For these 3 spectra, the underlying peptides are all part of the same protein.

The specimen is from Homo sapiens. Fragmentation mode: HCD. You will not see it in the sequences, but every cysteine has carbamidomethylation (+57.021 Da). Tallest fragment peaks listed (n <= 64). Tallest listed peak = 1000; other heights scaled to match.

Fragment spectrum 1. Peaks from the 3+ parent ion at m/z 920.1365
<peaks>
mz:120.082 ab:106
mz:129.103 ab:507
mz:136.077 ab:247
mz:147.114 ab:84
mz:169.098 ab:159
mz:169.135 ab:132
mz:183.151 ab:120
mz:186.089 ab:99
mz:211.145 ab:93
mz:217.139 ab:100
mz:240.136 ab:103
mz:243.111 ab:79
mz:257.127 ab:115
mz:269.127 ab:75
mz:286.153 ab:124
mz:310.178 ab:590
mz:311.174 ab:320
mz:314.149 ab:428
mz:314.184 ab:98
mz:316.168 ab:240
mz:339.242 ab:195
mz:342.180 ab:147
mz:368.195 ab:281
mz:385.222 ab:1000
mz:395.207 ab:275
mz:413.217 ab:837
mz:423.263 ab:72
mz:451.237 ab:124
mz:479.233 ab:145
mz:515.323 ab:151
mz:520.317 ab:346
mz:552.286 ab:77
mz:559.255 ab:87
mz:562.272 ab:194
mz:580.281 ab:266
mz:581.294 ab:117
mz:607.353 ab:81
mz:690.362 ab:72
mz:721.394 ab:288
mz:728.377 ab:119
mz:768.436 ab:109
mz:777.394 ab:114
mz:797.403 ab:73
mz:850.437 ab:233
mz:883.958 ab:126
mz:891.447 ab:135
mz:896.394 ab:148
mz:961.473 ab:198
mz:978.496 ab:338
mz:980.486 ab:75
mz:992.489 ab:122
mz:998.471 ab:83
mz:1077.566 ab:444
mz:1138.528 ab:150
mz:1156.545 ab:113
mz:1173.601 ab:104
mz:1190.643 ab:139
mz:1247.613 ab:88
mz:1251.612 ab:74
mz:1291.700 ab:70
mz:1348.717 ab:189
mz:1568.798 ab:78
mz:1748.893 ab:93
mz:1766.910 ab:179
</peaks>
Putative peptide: AGGAGVPAFYTPTGYGTLVQEGGSPIKY [near certain, 99%]
Explained peaks:
310.178	y2
423.263	y3
520.317	y4
607.353	y5
721.394	y7
850.437	y8
978.496	y9
1077.566	y10
1190.643	y11
1291.700	y12
1348.717	y13
1568.798	y15
1766.910	y17
883.958	y17(2+)
1173.601	y22(2+)
186.089	b3
257.127	b4
314.149	b5
413.217	b6
728.377	b9
891.447	b10
992.489	b11
1247.613	b14
961.473	y9-NH3
1748.893	y17-H2O
395.207	b6-H2O
286.153	a5
385.222	a6
169.098	PA internal
183.151	PI-CO internal
211.145	PI internal
243.111	GGAG internal
316.168	PAF internal
339.242	PIK internal
479.233	PAFY internal
580.281	PAFYT internal
120.082	immonium F
136.077	immonium Y

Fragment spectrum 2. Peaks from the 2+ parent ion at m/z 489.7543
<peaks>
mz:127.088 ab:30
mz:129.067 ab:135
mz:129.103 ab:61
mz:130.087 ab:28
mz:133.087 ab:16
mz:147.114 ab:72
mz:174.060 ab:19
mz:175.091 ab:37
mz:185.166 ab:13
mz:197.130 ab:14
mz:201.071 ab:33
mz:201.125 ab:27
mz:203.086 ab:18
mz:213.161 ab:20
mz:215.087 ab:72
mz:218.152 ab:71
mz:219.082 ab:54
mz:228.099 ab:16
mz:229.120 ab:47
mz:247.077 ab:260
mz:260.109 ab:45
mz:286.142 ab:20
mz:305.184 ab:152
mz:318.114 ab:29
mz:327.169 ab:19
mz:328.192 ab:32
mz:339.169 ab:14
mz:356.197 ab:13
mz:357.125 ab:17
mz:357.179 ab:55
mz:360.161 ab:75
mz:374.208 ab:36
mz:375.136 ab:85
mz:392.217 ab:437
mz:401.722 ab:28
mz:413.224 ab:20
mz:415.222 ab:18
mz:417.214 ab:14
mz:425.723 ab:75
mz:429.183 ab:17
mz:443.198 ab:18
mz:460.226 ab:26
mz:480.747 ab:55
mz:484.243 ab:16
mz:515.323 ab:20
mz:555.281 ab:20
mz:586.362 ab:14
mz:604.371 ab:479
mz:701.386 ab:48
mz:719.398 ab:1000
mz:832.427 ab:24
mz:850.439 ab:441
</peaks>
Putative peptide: GAMDLVSSAK [near certain, 99%]
Explained peaks:
147.114	y1
218.152	y2
305.184	y3
392.217	y4
604.371	y6
719.398	y7
850.439	y8
425.723	y8(2+)
129.067	b2
260.109	b3
375.136	b4
129.103	y1-H2O
130.087	y1-NH3
201.125	y2-NH3
374.208	y4-H2O
586.362	y6-H2O
701.386	y7-H2O
832.427	y8-H2O
417.214	y8-NH3(2+)
357.125	b4-H2O
480.747	p-H2O(2+)
175.091	AM-CO internal
185.166	LV-CO internal
203.086	AM internal
213.161	LV internal
219.082	MD-CO internal
229.120	DL internal
247.077	MD internal
318.114	AMD internal
328.192	DLV internal
360.161	MDL internal
415.222	DLVS internal

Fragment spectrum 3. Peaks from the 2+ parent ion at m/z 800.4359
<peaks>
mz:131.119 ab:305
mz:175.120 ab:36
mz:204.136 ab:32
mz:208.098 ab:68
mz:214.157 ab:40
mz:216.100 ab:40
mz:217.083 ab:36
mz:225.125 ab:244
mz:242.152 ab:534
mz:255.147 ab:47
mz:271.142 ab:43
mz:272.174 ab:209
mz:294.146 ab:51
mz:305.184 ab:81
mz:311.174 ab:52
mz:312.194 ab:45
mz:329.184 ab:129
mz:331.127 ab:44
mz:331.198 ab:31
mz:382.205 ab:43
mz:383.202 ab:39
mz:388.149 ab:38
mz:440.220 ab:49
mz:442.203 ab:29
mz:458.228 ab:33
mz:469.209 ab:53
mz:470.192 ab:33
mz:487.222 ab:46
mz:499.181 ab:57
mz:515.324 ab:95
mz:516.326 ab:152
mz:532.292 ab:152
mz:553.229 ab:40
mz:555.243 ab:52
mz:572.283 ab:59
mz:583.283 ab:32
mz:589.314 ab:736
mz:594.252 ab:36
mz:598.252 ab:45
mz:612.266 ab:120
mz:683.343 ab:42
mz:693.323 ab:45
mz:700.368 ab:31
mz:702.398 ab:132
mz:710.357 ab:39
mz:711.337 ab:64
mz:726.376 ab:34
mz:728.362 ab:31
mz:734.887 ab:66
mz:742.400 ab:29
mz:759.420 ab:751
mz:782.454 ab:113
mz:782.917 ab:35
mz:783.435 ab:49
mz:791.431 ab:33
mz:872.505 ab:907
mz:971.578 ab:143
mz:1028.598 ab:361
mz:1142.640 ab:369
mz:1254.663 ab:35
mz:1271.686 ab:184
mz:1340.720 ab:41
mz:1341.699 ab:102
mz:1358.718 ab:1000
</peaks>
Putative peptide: LQSENGVLGLGPYPR [near certain, 99%]
Explained peaks:
175.120	y1
272.174	y2
532.292	y4
589.314	y5
702.398	y6
759.420	y7
872.505	y8
971.578	y9
1028.598	y10
1142.640	y11
1271.686	y12
1358.718	y13
242.152	b2
329.184	b3
458.228	b4
728.362	b7
255.147	y2-NH3
572.283	y5-NH3
742.400	y7-NH3
1254.663	y12-NH3
1341.699	y13-NH3
734.887	y14-H2O(2+)
225.125	b2-NH3
311.174	b3-H2O
440.220	b4-H2O
555.243	b5-NH3
612.266	b6-NH3
710.357	b7-H2O
711.337	b7-NH3
214.157	a2
700.368	a7
791.431	p-H2O(2+)
216.100	QS internal
217.083	SE internal
271.142	NGV internal
331.127	SEN internal
388.149	SENG internal

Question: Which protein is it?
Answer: Succinyl-CoA:3-ketoacid coenzyme A transferase 1, mitochondrial (OXCT1, P55809).

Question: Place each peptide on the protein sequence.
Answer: AGGAGVPAFYTPTGYGTLVQEGGSPIKY (147-174), LQSENGVLGLGPYPR (341-355), GAMDLVSSAK (425-434).

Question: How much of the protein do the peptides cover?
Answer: They cover 10% of the protein, 53 of its 520 residues.